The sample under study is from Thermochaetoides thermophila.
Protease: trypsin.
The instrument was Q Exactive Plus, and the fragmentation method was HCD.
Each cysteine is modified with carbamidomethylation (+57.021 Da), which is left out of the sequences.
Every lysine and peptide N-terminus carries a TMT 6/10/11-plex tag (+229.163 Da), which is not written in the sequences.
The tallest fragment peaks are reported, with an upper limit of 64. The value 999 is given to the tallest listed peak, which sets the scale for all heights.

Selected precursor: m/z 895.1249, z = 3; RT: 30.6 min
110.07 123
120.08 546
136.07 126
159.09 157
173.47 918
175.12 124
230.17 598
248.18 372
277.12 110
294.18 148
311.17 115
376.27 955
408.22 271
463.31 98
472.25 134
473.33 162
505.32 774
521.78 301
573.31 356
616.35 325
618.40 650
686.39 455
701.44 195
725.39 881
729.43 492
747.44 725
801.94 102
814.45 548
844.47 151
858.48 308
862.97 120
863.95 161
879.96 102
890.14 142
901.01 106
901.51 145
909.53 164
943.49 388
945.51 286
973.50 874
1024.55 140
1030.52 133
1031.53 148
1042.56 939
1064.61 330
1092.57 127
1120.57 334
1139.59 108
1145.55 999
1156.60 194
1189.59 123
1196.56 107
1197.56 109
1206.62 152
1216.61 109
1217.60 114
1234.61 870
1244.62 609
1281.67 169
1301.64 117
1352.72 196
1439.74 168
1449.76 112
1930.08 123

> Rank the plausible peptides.
#1 VEDLQESDVGTGCGLFEIEK	99%

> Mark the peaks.
376.27 is y1, 505.32 is y2, 618.40 is y3, 747.44 is y4, 1064.61 is y7, 1281.67 is y9, 1439.74 is y11, 573.31 is b3, 686.39 is b4, 814.45 is b5, 943.49 is b6, 1030.52 is b7, 1145.55 is b8, 1244.62 is b9, 1301.64 is b10, 729.43 is y4-H2O, 277.12 is int. FE, 120.08 is F immonium, 230.17 is cleaved tag, 1031.53 is b7 iso1

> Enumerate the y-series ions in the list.
y1, y2, y3, y4, y7, y9 and y11.

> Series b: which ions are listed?
b3, b4, b5, b6, b7, b8, b9 and b10.

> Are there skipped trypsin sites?
Missed sites: 0.